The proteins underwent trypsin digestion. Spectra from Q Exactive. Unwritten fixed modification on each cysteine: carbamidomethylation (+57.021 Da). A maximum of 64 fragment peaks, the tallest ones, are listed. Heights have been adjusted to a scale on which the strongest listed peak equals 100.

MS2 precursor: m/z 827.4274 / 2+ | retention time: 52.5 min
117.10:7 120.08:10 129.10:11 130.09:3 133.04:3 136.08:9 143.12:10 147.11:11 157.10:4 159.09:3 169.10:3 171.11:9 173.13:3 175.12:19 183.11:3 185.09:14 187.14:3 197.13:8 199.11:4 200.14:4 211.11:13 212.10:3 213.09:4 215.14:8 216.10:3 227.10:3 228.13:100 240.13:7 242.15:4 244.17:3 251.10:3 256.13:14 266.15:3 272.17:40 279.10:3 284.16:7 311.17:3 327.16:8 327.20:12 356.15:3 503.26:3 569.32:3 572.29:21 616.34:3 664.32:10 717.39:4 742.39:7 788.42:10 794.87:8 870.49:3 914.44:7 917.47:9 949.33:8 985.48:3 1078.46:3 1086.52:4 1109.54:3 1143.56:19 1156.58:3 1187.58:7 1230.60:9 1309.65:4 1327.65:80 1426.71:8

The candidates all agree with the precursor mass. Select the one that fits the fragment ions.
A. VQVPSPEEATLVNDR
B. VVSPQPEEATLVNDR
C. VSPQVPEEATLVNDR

A, peptide VQVPSPEEATLVNDR. Match counts for b and y ions: 14 for A, 8 for B and 9 for C.

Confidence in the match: confident, 99%
Explained peaks: {"175.12": "y1+ +R", "503.26": "y4+ +VND", "616.34": "y5+ +L", "717.39": "y6+ +T", "788.42": "y7+ +A", "917.47": "y8+ +E", "1143.56": "y10+ +PE", "572.29": "y10++", "1230.60": "y11+ +S", "1327.65": "y12+ +P", "664.32": "y12++", "1426.71": "y13+ +V", "228.13": "b2+ +VQ", "327.20": "b3+ +V", "1309.65": "y12-H2O+", "211.11": "b2-NH3+", "200.14": "a2+", "157.10": "int. PS-CO", "185.09": "int. PS", "187.14": "int. TL-CO", "197.13": "int. VP", "199.11": "int. PE-CO", "215.14": "int. TL", "227.10": "int. PE", "266.15": "int. VPS-H2O", "284.16": "int. VPS", "356.15": "int. PEE"}